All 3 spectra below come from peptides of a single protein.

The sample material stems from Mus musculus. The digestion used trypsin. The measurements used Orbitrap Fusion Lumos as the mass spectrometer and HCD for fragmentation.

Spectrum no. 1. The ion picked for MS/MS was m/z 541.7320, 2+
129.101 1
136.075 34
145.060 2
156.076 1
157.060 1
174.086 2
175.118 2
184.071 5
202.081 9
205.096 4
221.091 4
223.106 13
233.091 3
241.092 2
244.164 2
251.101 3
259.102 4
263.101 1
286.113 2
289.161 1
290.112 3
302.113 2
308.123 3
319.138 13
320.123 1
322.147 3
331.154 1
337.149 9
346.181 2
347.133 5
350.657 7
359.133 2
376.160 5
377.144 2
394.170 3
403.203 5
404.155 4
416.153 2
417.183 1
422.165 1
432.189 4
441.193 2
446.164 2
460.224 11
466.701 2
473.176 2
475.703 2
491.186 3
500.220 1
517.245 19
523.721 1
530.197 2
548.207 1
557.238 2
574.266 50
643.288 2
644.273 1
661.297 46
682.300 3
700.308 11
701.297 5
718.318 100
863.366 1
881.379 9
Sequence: GGSYGSGGGGGGGR
Confidence: secure
Alternative assignments: none in contention
Marked peaks:
* 136.075 = Imm-Y
* 145.060 = internal GS
* 174.086 = a3
* 175.118 = y1
* 184.071 = b3-H2O
* 202.081 = b3
* 221.091 = internal YG
* 223.106 = internal SY-CO
* 233.091 = internal SY-H2O
* 251.101 = internal SY
* 259.102 = internal GSGG
* 289.161 = y3
* 290.112 = internal GSY-H2O
* 308.123 = internal GSY
* 322.147 = y9-H2O²⁺
* 331.154 = y9²⁺
* 346.181 = y4
* 347.133 = b4-H2O
* 350.657 = y10-H2O²⁺
* 394.170 = a5
* 403.203 = y5
* 404.155 = b5-H2O
* 422.165 = b5
* 432.189 = y11-H2O²⁺
* 441.193 = y11²⁺
* 460.224 = y6
* 475.703 = y12-H2O²⁺
* 491.186 = b6-H2O
* 500.220 = y7-NH3
* 517.245 = y7
* 548.207 = b7-H2O
* 557.238 = y8-NH3
* 574.266 = y8
* 643.288 = y9-H2O
* 644.273 = y9-NH3
* 661.297 = y9
* 700.308 = y10-H2O
* 701.297 = y10-NH3
* 718.318 = y10
* 863.366 = y11-H2O
* 881.379 = y11

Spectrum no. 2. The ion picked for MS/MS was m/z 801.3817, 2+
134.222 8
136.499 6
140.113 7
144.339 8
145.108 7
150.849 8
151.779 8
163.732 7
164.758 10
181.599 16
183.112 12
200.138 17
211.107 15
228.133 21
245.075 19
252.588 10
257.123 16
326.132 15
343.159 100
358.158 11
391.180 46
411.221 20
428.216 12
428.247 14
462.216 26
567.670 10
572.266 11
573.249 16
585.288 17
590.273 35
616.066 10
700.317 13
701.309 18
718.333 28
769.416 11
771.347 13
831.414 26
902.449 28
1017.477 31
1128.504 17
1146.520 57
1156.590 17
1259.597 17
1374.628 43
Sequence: LNDLEDALQQAKED
Confidence: secure
Alternative assignments: none in contention
Marked peaks:
* 200.138 = a2
* 211.107 = b2-NH3
* 228.133 = b2
* 245.075 = y2-H2O
* 257.123 = internal QQ
* 326.132 = b3-NH3
* 343.159 = b3
* 358.158 = internal DLE
* 391.180 = y3
* 462.216 = y4
* 572.266 = y5-H2O
* 573.249 = y5-NH3
* 585.288 = b5
* 590.273 = y5
* 700.317 = b6
* 701.309 = y6-NH3
* 718.333 = y6
* 771.347 = b7
* 831.414 = y7
* 902.449 = y8
* 1017.477 = y9
* 1128.504 = y10-H2O
* 1146.520 = y10
* 1259.597 = y11
* 1374.628 = y12

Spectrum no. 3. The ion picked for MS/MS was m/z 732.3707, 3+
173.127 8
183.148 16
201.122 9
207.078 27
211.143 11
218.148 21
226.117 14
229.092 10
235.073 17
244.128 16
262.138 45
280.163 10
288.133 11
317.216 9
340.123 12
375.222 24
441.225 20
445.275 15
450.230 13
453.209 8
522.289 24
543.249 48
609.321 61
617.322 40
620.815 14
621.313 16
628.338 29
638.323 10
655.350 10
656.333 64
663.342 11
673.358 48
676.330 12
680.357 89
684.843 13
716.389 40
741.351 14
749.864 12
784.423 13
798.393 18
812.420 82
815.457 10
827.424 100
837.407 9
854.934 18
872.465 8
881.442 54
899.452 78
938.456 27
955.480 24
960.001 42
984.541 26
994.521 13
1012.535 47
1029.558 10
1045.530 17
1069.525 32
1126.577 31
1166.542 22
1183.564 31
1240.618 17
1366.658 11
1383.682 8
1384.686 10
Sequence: EREQIK(+27.99)SLNNQFASFIDK
Confidence: probable
Alternative assignments: none in contention
Marked peaks:
* 173.127 = internal SL-CO
* 201.122 = internal SL
* 229.092 = internal NN
* 244.128 = y2-H2O
* 262.138 = y2
* 375.222 = y3
* 441.225 = b7-H2O²⁺
* 450.230 = b7²⁺
* 453.209 = internal FASF
* 522.289 = y4
* 543.249 = b4
* 609.321 = y5
* 620.815 = b10²⁺
* 621.313 = b10²⁺ isotope
* 628.338 = a5
* 638.323 = b5-H2O
* 656.333 = b5
* 676.330 = b11-NH3²⁺
* 680.357 = y6
* 684.843 = b11²⁺
* 749.864 = b12-NH3²⁺
* 784.423 = a6
* 812.420 = b6
* 827.424 = y7
* 837.407 = b14²⁺
* 881.442 = b7-H2O
* 899.452 = b7
* 938.456 = y8-NH3
* 955.480 = y8
* 984.541 = a8
* 994.521 = b8-H2O
* 1012.535 = b8
* 1069.525 = y9
* 1126.577 = b9
* 1166.542 = y10-NH3
* 1183.564 = y10
* 1240.618 = b10
* 1366.658 = y12-NH3
* 1383.682 = y12
* 1384.686 = y12 isotope

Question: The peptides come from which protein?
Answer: Keratin, type II cytoskeletal 1 (KRT1, P04264, Homo sapiens).

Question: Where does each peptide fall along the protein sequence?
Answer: EREQIKSLNNQFASFIDK (180-197), LNDLEDALQQAKED (444-457), GGSYGSGGGGGGGR (536-549).

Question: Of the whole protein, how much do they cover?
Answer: A total of 46 of 644 residues (7%).